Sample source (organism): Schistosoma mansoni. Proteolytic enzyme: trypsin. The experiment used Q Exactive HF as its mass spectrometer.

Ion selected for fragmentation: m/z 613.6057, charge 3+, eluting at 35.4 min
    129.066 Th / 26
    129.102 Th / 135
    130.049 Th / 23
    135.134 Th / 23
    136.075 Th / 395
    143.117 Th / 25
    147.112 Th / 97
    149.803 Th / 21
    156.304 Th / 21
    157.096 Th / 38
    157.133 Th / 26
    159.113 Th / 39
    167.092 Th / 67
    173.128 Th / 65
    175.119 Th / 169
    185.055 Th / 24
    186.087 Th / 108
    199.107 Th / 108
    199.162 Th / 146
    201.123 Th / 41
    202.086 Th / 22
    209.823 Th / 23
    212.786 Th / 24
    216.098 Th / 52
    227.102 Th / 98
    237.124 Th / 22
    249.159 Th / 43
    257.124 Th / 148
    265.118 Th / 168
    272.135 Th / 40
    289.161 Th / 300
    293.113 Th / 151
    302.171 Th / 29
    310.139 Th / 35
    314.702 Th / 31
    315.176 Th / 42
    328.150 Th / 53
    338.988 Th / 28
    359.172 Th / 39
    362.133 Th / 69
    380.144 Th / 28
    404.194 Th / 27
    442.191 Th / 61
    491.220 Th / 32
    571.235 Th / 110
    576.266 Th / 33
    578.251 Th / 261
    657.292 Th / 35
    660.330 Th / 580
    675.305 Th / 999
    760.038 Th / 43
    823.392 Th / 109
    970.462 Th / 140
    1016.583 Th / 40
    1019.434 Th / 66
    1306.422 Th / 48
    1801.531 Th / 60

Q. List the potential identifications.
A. YESLTPETNEPSSDNR
Confidence: 99%

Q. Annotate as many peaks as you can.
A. immonium Y 136.075 | int. SL-CO 173.128 | y(1) 175.119 | int. TP 199.107 | int. SL 201.123 | int. TN 216.098 | int. PE 227.102 | a(2) 265.118 | y(2)-NH3 272.135 | y(2) 289.161 | b(2) 293.113 | int. SLT 302.171 | int. TPE-H2O 310.139 | int. TPE 328.150 | b(3)-H2O 362.133 | b(3) 380.144 | int. PETN 442.191 | y(4) 491.220 | int. PETNE 571.235 | b(5)-H2O 576.266 | y(5) 578.251 | y(6)-H2O 657.292 | y(6) 675.305 | y(9) 1019.434

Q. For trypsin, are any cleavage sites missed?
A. None present.

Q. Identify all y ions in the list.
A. y1, y2, y4, y5, y6 and y9.